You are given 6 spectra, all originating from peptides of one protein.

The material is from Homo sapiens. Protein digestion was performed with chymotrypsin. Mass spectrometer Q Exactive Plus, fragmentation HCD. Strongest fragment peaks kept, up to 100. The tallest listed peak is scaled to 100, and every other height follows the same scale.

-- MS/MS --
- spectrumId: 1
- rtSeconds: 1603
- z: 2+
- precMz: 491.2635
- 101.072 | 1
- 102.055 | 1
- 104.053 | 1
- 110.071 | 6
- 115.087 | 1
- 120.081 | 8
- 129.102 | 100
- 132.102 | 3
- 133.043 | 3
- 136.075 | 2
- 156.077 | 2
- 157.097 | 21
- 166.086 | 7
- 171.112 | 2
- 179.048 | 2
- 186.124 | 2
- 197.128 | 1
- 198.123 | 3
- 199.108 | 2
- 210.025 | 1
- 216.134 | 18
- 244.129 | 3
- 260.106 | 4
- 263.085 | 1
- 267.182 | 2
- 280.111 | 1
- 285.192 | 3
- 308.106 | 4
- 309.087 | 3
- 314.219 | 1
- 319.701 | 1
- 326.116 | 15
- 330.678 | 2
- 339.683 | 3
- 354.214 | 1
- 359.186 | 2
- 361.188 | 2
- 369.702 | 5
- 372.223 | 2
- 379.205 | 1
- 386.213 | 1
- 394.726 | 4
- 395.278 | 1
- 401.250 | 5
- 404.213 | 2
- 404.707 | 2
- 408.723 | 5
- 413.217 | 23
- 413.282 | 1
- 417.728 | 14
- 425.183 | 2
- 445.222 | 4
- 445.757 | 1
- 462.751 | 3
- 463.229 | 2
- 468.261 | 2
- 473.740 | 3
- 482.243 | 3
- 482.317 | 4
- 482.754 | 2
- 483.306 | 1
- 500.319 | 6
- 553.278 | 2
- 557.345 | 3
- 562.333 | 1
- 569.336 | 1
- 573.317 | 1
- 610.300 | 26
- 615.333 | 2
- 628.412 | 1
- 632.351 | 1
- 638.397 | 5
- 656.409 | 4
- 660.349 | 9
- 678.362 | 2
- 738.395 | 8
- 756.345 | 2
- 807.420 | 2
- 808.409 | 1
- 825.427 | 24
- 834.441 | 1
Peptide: GVSKGKVC[+57.0215]F
P(correct): 99%
Peaks accounted for: a2 129.10, y5 610.30, y7 825.43, y7^2 413.22, b2 157.10, a3 216.13, y2 326.12, y6 738.40, immonium F 120.08, y1 166.09, y6^2 369.70, int SKGK 401.25, b8^2 408.72, b7-H2O 638.40, b7 656.41, int VC[+57.0215] 260.11, y2-H2O 308.11, int GKVC[+57.0215] 445.22, immonium C(cam) 133.04, b3 244.13, int GKV 285.19, b6 557.35, y8^2 462.75, int KG 186.12, y3 425.18, y6-NH3^2 361.19, b4 372.22, y4 553.28, y7-H2O 807.42, y7-NH3^2 404.71, y7-H2O^2 404.21, b4-H2O 354.21, int KGK 314.22, a7 628.41, b7-H2O^2 319.70

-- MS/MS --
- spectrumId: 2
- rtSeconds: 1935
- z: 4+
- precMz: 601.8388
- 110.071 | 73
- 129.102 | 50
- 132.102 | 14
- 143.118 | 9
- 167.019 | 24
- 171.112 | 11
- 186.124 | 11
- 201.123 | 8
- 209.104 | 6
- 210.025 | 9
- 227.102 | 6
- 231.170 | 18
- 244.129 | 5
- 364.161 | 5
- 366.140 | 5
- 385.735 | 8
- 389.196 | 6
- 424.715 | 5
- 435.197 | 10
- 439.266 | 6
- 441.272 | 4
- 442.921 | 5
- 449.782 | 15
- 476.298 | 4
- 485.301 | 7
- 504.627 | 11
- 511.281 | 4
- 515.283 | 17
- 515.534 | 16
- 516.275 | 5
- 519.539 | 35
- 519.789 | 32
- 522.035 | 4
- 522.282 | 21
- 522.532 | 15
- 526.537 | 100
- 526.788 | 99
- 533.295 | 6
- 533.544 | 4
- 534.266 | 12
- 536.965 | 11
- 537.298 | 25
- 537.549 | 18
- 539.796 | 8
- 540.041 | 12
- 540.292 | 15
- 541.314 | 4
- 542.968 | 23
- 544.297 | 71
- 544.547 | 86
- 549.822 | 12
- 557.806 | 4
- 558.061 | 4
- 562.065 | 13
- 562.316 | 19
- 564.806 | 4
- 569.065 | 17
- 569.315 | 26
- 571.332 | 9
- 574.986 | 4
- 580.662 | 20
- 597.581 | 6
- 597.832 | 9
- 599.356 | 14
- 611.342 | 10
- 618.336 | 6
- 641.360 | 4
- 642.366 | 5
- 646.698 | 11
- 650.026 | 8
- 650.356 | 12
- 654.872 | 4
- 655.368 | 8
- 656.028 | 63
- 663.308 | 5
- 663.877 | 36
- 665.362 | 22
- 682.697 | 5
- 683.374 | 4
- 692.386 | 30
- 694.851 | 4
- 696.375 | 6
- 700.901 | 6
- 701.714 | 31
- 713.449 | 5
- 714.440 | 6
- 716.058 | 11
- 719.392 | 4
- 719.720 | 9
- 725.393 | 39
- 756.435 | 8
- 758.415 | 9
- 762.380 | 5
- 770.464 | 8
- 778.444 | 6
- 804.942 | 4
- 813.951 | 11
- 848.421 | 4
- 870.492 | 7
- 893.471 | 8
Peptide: KQRTQKKAEVEGKDLPEHAVL
P(correct): 99%
Peaks accounted for: immonium H 110.07, b17^3 656.03, b19^3 725.39, b11^2 663.88, b18^3 701.71, b12^2 692.39, b14^3 542.97, y6 665.36, b15^3 580.66, y2 231.17, b7^2 449.78, y1 132.10, b10^2 599.36, b9^2 549.82, int PEHAV 534.27, b14^2 813.95, b13^3 504.63, int PEHA 435.20, b20^3 758.42, p-NH3^4 13C 597.83, y10^2 539.80, b13^2 756.44, b6^2 385.74, b6 770.46, b11-NH3^2 655.37, y8 893.47, b15^2 870.49, b8^2 485.30, p-NH3^4 597.58, y4 439.27, y7 778.44, b11^3 442.92, int PEH 364.16, b5 642.37, b9-NH3^2 541.31, b8-H2O^2 476.30, b11-H2O^2 654.87, y9^2 511.28, b14-H2O^2 804.94, b7-NH3^2 441.27

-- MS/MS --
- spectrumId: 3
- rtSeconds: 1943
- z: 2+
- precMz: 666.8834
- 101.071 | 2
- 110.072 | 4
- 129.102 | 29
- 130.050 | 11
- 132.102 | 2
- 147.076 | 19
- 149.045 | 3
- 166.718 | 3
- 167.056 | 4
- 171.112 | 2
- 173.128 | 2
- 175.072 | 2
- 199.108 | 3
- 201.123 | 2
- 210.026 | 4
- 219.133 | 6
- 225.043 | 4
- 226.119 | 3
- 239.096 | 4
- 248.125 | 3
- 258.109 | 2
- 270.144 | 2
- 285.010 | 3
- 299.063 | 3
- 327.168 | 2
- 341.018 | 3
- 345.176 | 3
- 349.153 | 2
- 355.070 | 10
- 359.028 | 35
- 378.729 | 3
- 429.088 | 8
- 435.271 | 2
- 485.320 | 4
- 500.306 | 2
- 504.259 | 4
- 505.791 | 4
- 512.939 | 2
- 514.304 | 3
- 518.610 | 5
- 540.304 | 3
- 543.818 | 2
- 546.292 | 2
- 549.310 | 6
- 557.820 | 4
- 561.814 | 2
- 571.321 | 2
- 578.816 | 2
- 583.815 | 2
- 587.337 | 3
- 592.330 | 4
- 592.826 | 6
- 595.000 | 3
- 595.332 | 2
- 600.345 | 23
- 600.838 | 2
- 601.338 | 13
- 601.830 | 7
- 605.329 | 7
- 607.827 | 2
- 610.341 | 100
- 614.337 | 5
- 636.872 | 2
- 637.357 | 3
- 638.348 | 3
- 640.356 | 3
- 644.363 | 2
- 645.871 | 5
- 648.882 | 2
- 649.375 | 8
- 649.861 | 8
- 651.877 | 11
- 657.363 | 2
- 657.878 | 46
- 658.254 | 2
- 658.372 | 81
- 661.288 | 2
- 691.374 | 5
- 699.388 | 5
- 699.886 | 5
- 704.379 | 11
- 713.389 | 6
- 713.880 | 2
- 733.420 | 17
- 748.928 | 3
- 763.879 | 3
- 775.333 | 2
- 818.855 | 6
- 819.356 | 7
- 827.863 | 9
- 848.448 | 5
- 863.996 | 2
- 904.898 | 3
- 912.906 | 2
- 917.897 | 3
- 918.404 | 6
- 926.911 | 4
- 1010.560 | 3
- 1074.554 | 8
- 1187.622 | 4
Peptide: KISRDRLSASSL
P(correct): 99%
Peaks accounted for: p-NH3^2 658.37, p-H2O^2 657.88, b5 600.35, y7 733.42, b11^2 601.34, y10-NH3 1074.55, b11-NH3^2 592.83, b10-NH3^2 549.31, y2 219.13, y8 848.45, b11-H2O^2 592.33, b9-NH3^2 505.79, b10^2 557.82, b4 485.32, b9^2 514.30, b6^2 378.73, b7^2 435.27, y1 132.10, y2-H2O 201.12, y10^2 546.29

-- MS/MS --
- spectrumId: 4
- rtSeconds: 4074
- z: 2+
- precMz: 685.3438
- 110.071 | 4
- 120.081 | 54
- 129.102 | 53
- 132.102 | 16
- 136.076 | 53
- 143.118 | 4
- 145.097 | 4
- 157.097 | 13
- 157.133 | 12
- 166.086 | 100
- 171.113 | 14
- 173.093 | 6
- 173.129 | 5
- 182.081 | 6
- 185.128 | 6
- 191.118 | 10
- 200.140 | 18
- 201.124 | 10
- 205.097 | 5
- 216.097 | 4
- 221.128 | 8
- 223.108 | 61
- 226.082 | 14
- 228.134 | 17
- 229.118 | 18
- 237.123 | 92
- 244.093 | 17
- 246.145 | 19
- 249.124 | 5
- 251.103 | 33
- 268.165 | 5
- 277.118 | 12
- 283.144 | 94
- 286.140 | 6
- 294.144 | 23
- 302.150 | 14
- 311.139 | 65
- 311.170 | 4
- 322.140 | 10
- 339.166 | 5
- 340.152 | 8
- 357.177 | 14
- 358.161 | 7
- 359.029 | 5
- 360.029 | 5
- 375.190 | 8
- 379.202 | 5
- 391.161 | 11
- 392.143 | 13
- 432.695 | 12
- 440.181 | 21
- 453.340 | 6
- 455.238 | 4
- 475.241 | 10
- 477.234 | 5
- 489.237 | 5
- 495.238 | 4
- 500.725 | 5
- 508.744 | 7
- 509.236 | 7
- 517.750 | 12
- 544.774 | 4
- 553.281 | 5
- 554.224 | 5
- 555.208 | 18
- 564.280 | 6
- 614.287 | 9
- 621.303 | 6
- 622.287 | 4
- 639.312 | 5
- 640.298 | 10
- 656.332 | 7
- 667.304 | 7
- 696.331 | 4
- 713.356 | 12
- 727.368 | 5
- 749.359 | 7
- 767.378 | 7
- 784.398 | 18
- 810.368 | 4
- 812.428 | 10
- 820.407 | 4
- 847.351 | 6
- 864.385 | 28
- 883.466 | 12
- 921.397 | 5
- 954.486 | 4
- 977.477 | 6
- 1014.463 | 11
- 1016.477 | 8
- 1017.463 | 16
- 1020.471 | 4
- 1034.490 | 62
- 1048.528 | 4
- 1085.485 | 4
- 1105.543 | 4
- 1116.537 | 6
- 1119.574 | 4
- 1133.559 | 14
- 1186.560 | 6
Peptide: SYAKNGQDLGVAF
P(correct): 99%
Peaks accounted for: y1 166.09, y2 237.12, b10 1034.49, a2 223.11, immonium F 120.08, immonium Y 136.08, int GV-CO 129.10, b2 251.10, b8 864.39, a3 294.14, int DL 229.12, int AK 200.14, int QD 244.09, int GVA 228.13, b10-NH3 1017.46, b11 1133.56, int LG 171.11, b6-H2O^2 302.15, int QDL 357.18, int GV 157.10, b8^2 432.70, b10^2 517.75, b3 322.14, int DL-CO 201.12, b10-H2O 1016.48, b10-NH3^2 509.24, b10-H2O^2 508.74, b7 749.36, b9 977.48, b6 621.30, b11-NH3 1116.54, b5 564.28, b8-NH3 847.35, int DLG 286.14, b9^2 489.24, int LG-CO 143.12, y11 1119.57, int QD-CO 216.10, y10 1048.53

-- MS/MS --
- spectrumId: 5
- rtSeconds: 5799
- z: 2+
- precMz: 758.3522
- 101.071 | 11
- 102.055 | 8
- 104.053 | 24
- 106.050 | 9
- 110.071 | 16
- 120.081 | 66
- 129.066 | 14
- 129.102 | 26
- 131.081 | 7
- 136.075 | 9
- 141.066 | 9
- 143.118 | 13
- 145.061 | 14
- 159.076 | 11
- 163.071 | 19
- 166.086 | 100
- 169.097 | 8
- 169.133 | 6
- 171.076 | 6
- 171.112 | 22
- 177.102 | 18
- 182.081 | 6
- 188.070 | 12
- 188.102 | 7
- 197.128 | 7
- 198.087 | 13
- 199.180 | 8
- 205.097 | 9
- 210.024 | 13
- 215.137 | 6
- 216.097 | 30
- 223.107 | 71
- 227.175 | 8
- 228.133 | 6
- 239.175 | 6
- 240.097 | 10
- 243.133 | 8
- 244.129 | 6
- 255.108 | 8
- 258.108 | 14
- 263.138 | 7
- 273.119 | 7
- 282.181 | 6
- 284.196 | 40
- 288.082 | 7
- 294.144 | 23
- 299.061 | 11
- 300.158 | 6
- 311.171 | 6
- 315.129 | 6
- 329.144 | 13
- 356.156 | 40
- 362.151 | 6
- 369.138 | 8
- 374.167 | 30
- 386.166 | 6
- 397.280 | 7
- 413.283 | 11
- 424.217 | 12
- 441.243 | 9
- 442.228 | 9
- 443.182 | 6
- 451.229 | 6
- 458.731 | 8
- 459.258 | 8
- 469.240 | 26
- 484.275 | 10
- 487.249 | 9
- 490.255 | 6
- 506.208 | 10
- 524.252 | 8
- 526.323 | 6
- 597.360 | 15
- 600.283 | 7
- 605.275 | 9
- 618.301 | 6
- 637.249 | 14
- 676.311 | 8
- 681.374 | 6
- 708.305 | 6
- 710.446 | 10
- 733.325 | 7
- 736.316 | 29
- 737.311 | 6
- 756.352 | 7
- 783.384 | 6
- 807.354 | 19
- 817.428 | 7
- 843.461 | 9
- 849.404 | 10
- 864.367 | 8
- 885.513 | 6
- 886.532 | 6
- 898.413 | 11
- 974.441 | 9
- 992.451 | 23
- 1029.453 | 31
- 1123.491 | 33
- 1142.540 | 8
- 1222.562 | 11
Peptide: GTNTIMDKMMVAGF
P(correct): 99%
Peaks accounted for: y1 166.09, y2 223.11, immonium F 120.08, b4-H2O 356.16, b10 1123.49, y9 1029.45, b4 374.17, int TN 216.10, b5-H2O 469.24, immonium M 104.05, b9 992.45, y3 294.14, int VA 171.11, int AG 129.07, int VA-CO 143.12, int TN-H2O 198.09, y8 898.41, b2 159.08, int AG-CO 101.07, b11 1222.56, int MDKM 506.21, b5 487.25, b9-H2O 974.44, b2-H2O 141.07, y2-H2O 205.10, y5 524.25, a5 459.26, b3-H2O 255.11, y10 1142.54, int TI-H2O 197.13, b6-H2O 600.28, a2 131.08, int TN-CO 188.10, b3 273.12, y7 783.38, int VAG 228.13, int DK 244.13, int TI 215.14

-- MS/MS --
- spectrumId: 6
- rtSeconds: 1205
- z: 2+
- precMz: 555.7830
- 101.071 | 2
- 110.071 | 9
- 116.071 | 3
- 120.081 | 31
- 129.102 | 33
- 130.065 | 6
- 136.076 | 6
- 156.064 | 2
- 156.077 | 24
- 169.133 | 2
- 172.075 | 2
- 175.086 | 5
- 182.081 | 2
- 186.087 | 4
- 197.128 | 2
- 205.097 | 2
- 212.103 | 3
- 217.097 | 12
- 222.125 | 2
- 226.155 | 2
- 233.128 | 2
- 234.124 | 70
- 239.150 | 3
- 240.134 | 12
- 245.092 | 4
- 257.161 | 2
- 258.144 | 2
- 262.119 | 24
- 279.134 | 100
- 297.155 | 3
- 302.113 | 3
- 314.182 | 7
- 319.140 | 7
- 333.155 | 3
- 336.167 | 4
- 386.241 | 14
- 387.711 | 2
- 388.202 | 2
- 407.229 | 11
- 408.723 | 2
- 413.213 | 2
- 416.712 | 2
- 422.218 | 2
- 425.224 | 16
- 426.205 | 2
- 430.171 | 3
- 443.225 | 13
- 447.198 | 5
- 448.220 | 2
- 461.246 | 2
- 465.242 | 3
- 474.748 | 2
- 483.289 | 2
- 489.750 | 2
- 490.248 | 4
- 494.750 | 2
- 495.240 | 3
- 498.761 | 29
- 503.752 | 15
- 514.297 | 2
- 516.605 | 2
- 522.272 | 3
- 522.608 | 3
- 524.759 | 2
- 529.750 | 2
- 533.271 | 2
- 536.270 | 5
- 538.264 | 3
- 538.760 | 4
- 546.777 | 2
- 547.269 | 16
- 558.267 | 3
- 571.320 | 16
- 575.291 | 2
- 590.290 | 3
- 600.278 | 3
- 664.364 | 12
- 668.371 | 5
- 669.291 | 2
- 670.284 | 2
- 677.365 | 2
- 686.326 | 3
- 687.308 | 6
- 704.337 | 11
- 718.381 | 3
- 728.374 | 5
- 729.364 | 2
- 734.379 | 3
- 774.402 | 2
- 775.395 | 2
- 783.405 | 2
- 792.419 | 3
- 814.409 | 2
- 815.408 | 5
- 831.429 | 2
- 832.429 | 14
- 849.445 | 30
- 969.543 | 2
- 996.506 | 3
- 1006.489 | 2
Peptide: NFGQKEKPY
P(correct): 99%
Peaks accounted for: y2 279.13, a2 234.12, immonium F 120.08, y7 849.45, y8^2 498.76, b2 262.12, p-NH3^2 547.27, y7^2 425.22, int KEK 386.24, b7 832.43, int GQKE 443.23, y5 664.36, int KE-H2O 240.13, y3 407.23, b6 704.34, int GQK 314.18, b3 319.14, b6-NH3 687.31, immonium Y 136.08, y4 536.27, b4 447.20, b7-NH3 815.41, int GQ 186.09, y8-NH3^2 490.25, b2-NH3 245.09, b5-NH3 558.27, b6-H2O 686.33, y6 792.42, y8 996.51, b8^2 465.24, int FGQ 333.16, b4-NH3 430.17, b3-NH3 302.11, int QK 257.16, y7-H2O 831.43, b7^2 416.71, b7-H2O 814.41, b5 575.29, y8-H2O^2 489.75, int FG 205.10, p-H2O^2 546.78, int FGQK 461.25, int KP 226.16, y6-NH3 775.40, y1 182.08, immonium Q 101.07, y6-H2O 774.40, y6-NH3^2 388.20, y6-H2O^2 387.71, int KEKP 483.29, int KE 258.14, int QKEK 514.30

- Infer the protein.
  Heterogeneous nuclear ribonucleoprotein U (HNRNPU, Q00839).

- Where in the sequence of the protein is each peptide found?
  KISRDRLSASSL (300-311), GVSKGKVCF (328-336), SYAKNGQDLGVAF (420-432), NFGQKEKPY (458-466), GTNTIMDKMMVAGF (529-542), KQRTQKKAEVEGKDLPEHAVL (614-634).

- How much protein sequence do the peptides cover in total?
  Out of 825 residues, 78; that is 9%.